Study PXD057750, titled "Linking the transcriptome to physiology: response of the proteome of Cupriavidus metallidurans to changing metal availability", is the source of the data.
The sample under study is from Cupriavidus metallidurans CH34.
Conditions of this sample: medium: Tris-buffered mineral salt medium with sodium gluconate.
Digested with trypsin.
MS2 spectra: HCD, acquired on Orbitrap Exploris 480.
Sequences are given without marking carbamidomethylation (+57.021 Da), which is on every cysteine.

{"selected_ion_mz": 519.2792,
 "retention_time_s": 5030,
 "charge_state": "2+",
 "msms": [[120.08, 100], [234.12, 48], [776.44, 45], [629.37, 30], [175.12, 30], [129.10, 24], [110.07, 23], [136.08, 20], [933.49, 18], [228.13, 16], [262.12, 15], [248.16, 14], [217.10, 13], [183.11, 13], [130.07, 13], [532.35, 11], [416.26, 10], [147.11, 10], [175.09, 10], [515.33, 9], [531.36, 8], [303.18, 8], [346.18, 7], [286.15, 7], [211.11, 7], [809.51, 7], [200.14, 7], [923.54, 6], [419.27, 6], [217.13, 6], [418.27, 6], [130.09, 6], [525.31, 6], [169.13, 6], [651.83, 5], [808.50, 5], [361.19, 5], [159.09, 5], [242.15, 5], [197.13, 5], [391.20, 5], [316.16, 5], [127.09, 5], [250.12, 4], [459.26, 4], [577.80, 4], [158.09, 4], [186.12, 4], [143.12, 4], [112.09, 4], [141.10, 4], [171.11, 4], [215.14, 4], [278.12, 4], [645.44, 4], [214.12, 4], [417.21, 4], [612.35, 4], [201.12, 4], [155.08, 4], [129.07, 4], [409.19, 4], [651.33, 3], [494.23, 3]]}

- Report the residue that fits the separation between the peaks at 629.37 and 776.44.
  gap=147.07; residue=phenylalanine (F); residue mass=147.07

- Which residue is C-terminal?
  R (arginine).

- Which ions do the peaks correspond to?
  175.12  y(1) +R
303.18  y(2) +Q
416.26  y(3) +I
515.33  y(4) +V
629.37  y(5) +N
776.44  y(6) +F
262.12  b(2) +NF
409.19  b(3) +F
158.09  y(1)-NH3
286.15  y(2)-NH3
612.35  y(5)-NH3
234.12  a(2)
186.12  internal-NV-CO
214.12  internal-NV
242.15  internal-IQ
112.09  imm R-NH3
120.08  imm F

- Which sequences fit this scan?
  NFFNVIQR [confident, 99%]

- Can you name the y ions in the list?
  y1, y2, y3, y4, y5 and y6.

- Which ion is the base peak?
  The peak at m/z 120.08 is imm F: the immonium ion of phenylalanine.

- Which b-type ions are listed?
  b2 and b3.

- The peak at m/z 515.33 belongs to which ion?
  The signal at m/z 515.33 corresponds to y(4), namely the last 4 residues (VIQR), charge 1+.